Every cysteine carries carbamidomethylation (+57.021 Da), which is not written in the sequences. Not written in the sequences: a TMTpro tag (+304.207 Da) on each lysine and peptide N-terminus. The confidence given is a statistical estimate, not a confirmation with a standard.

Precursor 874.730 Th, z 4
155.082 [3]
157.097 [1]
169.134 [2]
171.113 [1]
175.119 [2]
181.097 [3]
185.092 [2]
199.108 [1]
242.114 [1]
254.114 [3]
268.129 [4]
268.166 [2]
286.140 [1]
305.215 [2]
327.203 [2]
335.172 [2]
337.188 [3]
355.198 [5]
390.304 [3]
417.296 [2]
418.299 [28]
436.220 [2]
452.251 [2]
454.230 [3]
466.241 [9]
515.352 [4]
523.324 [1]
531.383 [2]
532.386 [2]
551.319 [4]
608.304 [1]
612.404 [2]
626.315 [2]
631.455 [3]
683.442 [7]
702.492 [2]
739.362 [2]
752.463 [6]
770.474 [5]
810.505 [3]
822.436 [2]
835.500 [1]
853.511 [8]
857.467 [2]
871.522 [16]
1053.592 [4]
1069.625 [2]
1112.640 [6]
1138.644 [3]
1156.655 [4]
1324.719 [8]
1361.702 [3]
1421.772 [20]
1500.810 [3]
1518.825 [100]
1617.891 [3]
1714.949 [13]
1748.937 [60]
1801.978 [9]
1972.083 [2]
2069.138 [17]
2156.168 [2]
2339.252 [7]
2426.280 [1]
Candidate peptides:
  LPPASTPTSPSSPGLSPVPPPDKVDGFSR (99%)
Modified residues: only the fixed ones; Theoretical neutral mass: 3494.8906 Da; Explained intensity: 74%; Backbone bonds with an ion: 20 of 28; Protein: Serine/threonine-protein phosphatase 2A 56 kDa regulatory subunit beta isoform (Ppp2r5b, Q80W83); Protein positions: 5-33; Species: Rattus norvegicus; Neutral mass: 3494.891 Da; Order not fixed by the main ion series: P7-T8, P10-S11, G14-L15, P21-D22, K23-D25, G26-S28
Interpreted peaks: 155.08: internal PG; 157.10: internal SP-CO; 171.11: internal GL; 175.12: y1; 181.10: internal TP-H2O; 185.09: internal SP; 199.11: internal TP; 242.11: internal SPG; 268.13: internal STP-H2O; 268.17: internal PGL; 286.14: internal STP; 305.22: whole tag; 355.20: internal SPGL; 390.30: a1; 418.30: b1; 452.25: internal PGLSP; 454.23: internal PPAST; 466.24: y4; 515.35: b2; 551.32: internal PGLSPV; 612.40: b3; 683.44: b4; 752.46: b5-H2O; 770.47: b5; 853.51: b6-H2O; 871.52: b6; 1069.63: b8; 1112.64: y7; 1138.64: b9-H2O; 1156.66: b9; 1324.72: y9; 1421.77: y10; 1500.81: y11-H2O; 1518.83: y11; 1617.89: y12; 1714.95: y13; 1801.98: y14; 1972.08: y16; 2069.14: y17; 2156.17: y18

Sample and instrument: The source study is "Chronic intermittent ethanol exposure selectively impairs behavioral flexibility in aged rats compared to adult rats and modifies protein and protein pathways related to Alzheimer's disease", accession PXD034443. The sample comes from Rattus norvegicus. Experimental condition: material: hippocampus; time: aged (70 weeks old at start); tmt mix: ethanol gavage and water gavage rats; fraction: 7. Protein digestion was performed with trypsin. Source instrument: Q Exactive HF.